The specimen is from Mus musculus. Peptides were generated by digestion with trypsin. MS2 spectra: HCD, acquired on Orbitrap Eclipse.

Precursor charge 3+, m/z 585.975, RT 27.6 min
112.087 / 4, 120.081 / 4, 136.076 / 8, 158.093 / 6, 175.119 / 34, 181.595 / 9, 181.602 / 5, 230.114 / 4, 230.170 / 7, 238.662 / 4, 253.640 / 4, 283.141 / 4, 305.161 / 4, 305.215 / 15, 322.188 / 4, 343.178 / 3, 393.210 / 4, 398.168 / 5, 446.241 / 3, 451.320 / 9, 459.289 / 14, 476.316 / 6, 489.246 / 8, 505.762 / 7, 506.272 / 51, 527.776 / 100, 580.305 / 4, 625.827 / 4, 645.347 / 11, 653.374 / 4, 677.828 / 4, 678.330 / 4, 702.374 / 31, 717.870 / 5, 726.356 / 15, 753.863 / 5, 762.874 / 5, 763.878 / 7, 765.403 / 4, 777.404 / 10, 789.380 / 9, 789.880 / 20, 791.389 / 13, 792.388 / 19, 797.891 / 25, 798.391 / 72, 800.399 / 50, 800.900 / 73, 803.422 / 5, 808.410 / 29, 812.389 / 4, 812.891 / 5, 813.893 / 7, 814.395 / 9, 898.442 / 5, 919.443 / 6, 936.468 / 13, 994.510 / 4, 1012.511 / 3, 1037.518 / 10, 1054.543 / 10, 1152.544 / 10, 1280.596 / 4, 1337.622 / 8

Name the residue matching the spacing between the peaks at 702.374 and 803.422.
With a residue mass of 101.048, threonine (T) matches the gap of 101.048.

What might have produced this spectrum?
(tmtpro)-PGQDTQYRPSFR - 0.99

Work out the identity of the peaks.
| m/z | ion |
|---|---|
| 527.78 | y8++ |
| 506.27 | y4+ |
| 175.12 | y1+ |
| 702.37 | b4+ |
| 808.41 | y6-NH3+ |
| 305.22 | intact tag |
| 459.29 | b2+ |
| 936.47 | y7-NH3+ |
| 645.35 | y5-NH3+ |
| 1037.52 | y8-NH3+ |
| 1152.54 | y9-NH3+ |
| 1054.54 | y8+ |
| 489.25 | y4-NH3+ |
| 1337.62 | y11-NH3+ |
| 136.08 | immonium Y |
| 158.09 | y1-NH3+ |
| 803.42 | b5+ |
| 717.87 | b10++ |
| 112.09 | immonium R-NH3 |
| 305.16 | y2-NH3+ |
| 678.33 | y11++ 13C |
| 322.19 | y2+ |
| 677.83 | y11++ |
| 230.11 | internal TQ |
| 625.83 | b8++ |
| 253.64 | y4++ |
| 580.31 | precursor-NH3+++ |
| 1280.60 | y10-NH3+ |
| 120.08 | immonium F |